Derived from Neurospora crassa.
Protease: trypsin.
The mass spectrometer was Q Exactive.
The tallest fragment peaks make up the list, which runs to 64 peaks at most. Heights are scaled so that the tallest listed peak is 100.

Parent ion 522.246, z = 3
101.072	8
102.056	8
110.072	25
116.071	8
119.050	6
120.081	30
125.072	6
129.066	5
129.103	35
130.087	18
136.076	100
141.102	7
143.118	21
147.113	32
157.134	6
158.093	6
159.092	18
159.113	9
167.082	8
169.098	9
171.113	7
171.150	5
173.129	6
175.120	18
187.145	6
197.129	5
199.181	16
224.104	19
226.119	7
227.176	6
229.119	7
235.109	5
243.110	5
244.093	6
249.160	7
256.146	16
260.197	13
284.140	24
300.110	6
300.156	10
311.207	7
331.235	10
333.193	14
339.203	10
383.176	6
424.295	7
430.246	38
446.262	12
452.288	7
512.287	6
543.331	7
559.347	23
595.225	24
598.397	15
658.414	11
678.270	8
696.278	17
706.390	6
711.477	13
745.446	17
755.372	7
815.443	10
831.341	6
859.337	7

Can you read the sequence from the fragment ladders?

From precursor m/z 522.246 and charge 3+, the neutral mass comes to 1563.716 Da.

Beginning at water plus a proton (19.018), read the y ions from the C-terminus:
y1 147.113: +128.095 = K
y2 333.193: +186.080 = W
y3 430.246: +97.053 = P
y4 543.331: +113.085 = L/I
y5 706.390: +163.059 = Y
From: last y ion; to: whole peptide (MH+); difference: 858.33 = a gap, left open

Reading the b ions from the N-terminus, with a proton (1.007) as the start:
b ion 595.225: +594.218 = a gap, left open
b ion 696.278: +101.053 = T
b ion 859.337: +163.059 = Y

Reading, N- to C-terminus: (594.218 Da)TYYLPWK (unresolved stretches are given as masses). Mass does not tell L from I, so L stands for either.

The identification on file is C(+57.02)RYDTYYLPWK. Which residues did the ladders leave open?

C(+57.02)RYD accounts for the 594.218 gap (calc. 594.222).
The peptide's calculated mass is 1563.718 Da.

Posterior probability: 0.99
Interpreted peaks:
129.103 → y_1-H2O
130.087 → y_1-NH3
136.076 → Y immonium
147.113 → y_1
159.092 → W immonium
300.110 → b_2-NH3
333.193 → y_2
430.246 → y_3
543.331 → y_4
595.225 → b_4
678.270 → b_5-H2O
696.278 → b_5
706.390 → y_5
831.341 → a_6
859.337 → b_6